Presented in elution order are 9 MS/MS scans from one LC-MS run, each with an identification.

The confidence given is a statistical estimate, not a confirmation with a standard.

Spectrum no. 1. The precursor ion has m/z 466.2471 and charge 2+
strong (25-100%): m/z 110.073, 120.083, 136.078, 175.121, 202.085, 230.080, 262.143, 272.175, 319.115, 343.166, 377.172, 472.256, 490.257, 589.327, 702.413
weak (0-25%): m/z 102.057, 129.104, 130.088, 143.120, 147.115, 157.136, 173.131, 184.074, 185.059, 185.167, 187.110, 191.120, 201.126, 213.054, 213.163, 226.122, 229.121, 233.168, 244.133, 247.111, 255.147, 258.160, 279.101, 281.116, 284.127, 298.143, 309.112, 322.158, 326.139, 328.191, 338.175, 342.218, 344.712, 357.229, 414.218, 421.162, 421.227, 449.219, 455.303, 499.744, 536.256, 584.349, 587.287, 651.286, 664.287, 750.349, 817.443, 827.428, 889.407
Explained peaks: 129.104 y1-H2O; 130.088 y1-NH3; 147.115 y1; 202.085 a2; 213.054 b2-NH3; 230.080 b2; 244.133 y2-H2O; 262.143 y2; 326.139 b3-NH3; 328.191 int DLV; 343.166 b3; 377.172 y3; 490.257 y4; 589.327 y5; 702.413 y6; 817.443 y7
Best match: NDLVIDDK
Estimated probability: 99%
Intensity explained: 36% | Precursor neutral mass: 930.480 Da
Looks chimeric with: KNVLEYDDVM[Oxidation]R (3+), giving 175.121 y1; 322.158 y2; 342.218 b3; 421.227 y3; 455.303 b4; 536.256 y4; 584.349 b5; 651.286 y5

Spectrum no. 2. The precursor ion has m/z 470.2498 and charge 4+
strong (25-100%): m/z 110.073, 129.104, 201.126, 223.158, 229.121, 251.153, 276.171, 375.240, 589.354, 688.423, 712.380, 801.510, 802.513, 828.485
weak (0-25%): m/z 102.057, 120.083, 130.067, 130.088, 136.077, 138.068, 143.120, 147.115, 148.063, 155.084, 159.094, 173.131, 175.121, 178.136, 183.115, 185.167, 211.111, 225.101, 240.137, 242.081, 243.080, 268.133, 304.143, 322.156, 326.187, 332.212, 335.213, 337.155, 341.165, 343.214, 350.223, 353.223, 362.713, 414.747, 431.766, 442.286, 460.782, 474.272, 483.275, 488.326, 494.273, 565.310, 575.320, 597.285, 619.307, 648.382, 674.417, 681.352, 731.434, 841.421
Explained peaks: 102.057 a1; 110.073 imm(H); 159.094 imm(W); 175.121 y1; 240.137 b2-H2O; 276.171 y2; 304.143 int PSH-H2O; 322.156 int PSH; 341.165 int PGW; 353.223 b3-H2O; 375.240 y3; 414.747 y7(2+); 474.272 y8-H2O(2+); 483.275 y8(2+); 488.326 y4; 575.320 y10(2+); 731.434 y6; 828.485 y7
Best match: EKIEDNPSHPGWLVTR
Estimated probability: 99%
Intensity explained: 30% | Precursor neutral mass: 1876.970 Da
Looks chimeric with: HLVFVPAR (2+), giving 251.153 b2; 343.214 y3; 350.223 b3; 442.286 y4; 589.354 y5; 688.423 y6; 801.510 y7

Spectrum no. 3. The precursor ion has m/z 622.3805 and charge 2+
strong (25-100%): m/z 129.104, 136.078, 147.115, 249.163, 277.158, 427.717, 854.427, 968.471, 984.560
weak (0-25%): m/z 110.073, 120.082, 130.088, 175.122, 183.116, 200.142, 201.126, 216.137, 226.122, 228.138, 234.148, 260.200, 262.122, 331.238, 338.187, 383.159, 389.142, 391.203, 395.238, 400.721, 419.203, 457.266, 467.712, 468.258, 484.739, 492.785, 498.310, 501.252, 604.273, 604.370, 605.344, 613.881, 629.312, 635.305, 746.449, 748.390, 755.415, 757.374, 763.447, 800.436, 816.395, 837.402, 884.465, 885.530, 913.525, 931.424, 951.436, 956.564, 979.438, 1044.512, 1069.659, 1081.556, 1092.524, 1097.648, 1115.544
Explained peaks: 129.104 y1-H2O; 130.088 y1-NH3; 147.115 y1; 228.138 int GGL; 260.200 y2; 331.238 y3; 400.721 b8(2+); 457.266 b9(2+); 492.785 b10(2+); 498.310 b4; 746.449 y8; 800.436 b8; 885.530 a9; 913.525 b9; 956.564 y10-H2O; 984.560 b10; 1097.648 b11
Best match: RIIDSTGGLALK
Estimated probability: 90%
Intensity explained: 29% | Precursor neutral mass: 1242.746 Da
Looks chimeric with: YLNPQQYYR (2+), giving 175.122 y1; 277.158 b2; 338.187 y2; 391.203 b3; 501.252 y3; 629.312 y4; 757.374 y5; 854.427 y6; 968.471 y7; 1081.556 y8

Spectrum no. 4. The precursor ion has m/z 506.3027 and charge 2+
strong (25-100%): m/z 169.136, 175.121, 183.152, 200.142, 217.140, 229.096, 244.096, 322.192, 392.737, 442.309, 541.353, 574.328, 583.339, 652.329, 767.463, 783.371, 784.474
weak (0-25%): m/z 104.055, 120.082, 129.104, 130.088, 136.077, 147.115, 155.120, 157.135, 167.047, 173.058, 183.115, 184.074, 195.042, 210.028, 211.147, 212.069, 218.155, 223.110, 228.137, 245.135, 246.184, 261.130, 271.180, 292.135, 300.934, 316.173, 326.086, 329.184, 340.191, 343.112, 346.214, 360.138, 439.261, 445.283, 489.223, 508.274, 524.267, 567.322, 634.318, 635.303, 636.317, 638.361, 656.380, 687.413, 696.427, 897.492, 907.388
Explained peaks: 129.104 y1-H2O; 130.088 y1-NH3; 147.115 y1; 200.142 a2; 218.155 y2; 228.137 b2; 329.184 y3-NH3; 340.191 int PLE; 346.214 y3; 392.737 y7(2+); 439.261 int PLEV; 445.283 y4; 567.322 b5; 574.328 y5; 638.361 int PLEVQA; 687.413 y6; 784.474 y7
Best match: NLPLEVQAK
Estimated probability: 90%
Intensity explained: 32% | Precursor neutral mass: 1010.591 Da
Looks chimeric with: LMALGLTHR (2+), giving 175.121 y1; 245.135 b2; 316.173 b3; 583.339 y5; 696.427 y6; 767.463 y7

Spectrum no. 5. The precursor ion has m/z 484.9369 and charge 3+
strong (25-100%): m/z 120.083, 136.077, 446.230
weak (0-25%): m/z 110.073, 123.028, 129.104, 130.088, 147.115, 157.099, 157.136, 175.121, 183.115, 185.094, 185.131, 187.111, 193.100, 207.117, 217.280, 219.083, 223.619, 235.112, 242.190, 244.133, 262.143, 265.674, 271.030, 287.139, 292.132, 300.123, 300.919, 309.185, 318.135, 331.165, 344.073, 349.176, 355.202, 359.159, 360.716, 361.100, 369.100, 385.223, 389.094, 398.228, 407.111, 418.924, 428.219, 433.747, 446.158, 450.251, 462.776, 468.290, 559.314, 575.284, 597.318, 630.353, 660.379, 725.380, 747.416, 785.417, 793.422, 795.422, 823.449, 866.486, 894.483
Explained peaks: 120.083 imm(F); 129.104 y1-H2O; 130.088 y1-NH3; 136.077 imm(Y); 147.115 y1; 157.099 int PS-CO; 157.136 int AI-CO; 185.094 int PS; 185.131 int AI; 207.117 int YA-CO; 223.619 y4(2+); 235.112 int YA; 242.190 b2; 244.133 y2-H2O; 262.143 y2; 292.132 int GYA; 300.123 int PSD; 331.165 y3-H2O; 349.176 y3; 428.219 y4-H2O; 446.230 y4; 559.314 y5; 630.353 y6; 660.379 b6; 793.422 y7; 823.449 b7; 866.486 a8; 894.483 b8
Best match: LKDVFGYAIPSDK
Estimated probability: 99%
Intensity explained: 72% | Precursor neutral mass: 1451.789 Da

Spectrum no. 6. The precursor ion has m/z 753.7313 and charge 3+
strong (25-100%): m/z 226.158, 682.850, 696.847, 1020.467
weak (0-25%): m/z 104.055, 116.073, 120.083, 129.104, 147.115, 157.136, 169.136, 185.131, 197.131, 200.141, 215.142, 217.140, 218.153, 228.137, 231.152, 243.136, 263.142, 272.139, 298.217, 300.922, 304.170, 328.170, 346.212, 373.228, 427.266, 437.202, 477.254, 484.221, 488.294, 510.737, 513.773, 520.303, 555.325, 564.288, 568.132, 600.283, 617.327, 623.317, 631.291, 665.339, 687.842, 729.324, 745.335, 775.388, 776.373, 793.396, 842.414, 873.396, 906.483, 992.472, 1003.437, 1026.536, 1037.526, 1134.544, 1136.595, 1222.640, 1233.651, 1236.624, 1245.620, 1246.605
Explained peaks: 104.055 imm(M); 129.104 y1-H2O; 147.115 y1; 157.136 a2; 185.131 b2; 200.141 y2-H2O; 218.153 y2; 298.217 b3; 346.212 y4; 427.266 b4; 477.254 y5; 555.325 b6; 564.288 y6; 617.327 y12(2+); 665.339 y7; 775.388 y8-H2O; 776.373 y8-NH3; 793.396 y8; 906.483 y9; 1026.536 b11; 1037.526 y10; 1136.595 y11; 1233.651 y12
Best match: AILEGAQASNAPVMIQTSMGAAK
Estimated probability: 99%
Intensity explained: 27% | Precursor neutral mass: 2258.172 Da

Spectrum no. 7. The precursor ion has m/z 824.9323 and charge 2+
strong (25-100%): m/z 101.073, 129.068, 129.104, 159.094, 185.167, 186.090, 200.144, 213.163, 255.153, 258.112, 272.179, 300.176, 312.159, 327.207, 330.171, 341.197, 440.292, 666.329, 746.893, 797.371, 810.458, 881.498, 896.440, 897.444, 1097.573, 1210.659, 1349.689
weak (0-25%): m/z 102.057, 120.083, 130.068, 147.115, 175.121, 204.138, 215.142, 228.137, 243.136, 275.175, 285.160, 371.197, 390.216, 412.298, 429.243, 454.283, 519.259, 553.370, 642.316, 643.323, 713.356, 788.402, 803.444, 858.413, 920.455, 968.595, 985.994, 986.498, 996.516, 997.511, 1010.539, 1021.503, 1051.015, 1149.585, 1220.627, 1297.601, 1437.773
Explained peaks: 120.083 imm(F); 129.104 y1-H2O; 147.115 y1; 312.159 b3-H2O; 330.171 b3; 429.243 b4; 1149.585 y10; 1220.627 y11
Best match: DTIVATVM[Oxidation]SNLGFHK
Estimated probability: 90%
Intensity explained: 10% | Precursor neutral mass: 1647.850 Da

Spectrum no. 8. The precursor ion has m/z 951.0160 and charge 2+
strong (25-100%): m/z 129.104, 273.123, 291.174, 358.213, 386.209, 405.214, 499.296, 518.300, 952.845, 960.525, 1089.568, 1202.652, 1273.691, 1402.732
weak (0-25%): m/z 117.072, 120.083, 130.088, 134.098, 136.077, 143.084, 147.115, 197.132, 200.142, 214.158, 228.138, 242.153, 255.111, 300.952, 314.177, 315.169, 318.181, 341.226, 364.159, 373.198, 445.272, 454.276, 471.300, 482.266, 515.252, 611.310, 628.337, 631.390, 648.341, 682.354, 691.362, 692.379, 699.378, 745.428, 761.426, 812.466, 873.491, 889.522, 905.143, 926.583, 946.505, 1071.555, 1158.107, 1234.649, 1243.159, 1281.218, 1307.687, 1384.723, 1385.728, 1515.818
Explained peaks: 129.104 y1-H2O; 130.088 y1-NH3; 147.115 y1; 200.142 int NL-CO; 228.138 int NL; 255.111 b3-H2O; 273.123 b3; 314.177 int IEA; 315.169 int SNL; 318.181 y3; 341.226 int NLI; 358.213 a4; 386.209 b4; 405.214 y4; 471.300 a5; 482.266 b5-NH3; 499.296 b5; 518.300 y5; 611.310 b6-NH3; 628.337 b6; 631.390 y6; 682.354 b7-NH3; 699.378 b7; 745.428 y7; 812.466 b8; 873.491 y8; 960.525 y9; 1071.555 y10-H2O; 1089.568 y10; 1202.652 y11; 1273.691 y12; 1384.723 y13-H2O; 1385.728 y13-H2O+i; 1402.732 y13; 1515.818 y14
Best match: ASNLIEALESQNLISGNK
Estimated probability: 99%
Intensity explained: 69% | Precursor neutral mass: 1900.017 Da

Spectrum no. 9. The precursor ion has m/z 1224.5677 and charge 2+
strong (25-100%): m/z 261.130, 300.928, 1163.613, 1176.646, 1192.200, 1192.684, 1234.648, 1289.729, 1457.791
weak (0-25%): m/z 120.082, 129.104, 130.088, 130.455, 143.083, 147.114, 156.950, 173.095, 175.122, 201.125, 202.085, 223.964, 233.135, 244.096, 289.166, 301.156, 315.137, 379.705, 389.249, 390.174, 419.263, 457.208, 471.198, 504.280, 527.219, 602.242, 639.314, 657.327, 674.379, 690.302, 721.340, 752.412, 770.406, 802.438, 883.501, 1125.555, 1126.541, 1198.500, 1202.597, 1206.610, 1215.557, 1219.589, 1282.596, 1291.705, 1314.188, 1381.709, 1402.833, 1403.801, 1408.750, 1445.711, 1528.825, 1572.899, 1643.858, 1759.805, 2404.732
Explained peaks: 120.082 imm(F); 129.104 y1-H2O; 130.088 y1-NH3; 147.114 y1; 233.135 a2; 261.130 b2; 301.156 int TQA; 389.249 y3; 390.174 b3; 674.379 y6; 690.302 b5; 802.438 y7; 1163.613 y10; 1215.557 parent-H2O(2+); 1234.648 y11; 1381.709 y12
Best match: M[Oxidation]IENWDDFFAPYTQAVDELK
Estimated probability: 90%
Intensity explained: 31% | Precursor neutral mass: 2447.121 Da

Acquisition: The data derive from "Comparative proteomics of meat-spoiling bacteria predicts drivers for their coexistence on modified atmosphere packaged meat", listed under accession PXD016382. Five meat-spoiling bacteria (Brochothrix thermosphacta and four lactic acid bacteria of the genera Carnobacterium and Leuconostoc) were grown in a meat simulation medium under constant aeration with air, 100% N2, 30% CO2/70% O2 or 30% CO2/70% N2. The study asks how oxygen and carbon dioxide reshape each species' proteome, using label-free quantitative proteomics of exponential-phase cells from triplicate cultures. Sample details: material: bacterial cells; medium: meat simulation medium; time: exponential growth phase. Enzyme: trypsin. The measurements used Q Exactive HF-X as the mass spectrometer and HCD for fragmentation.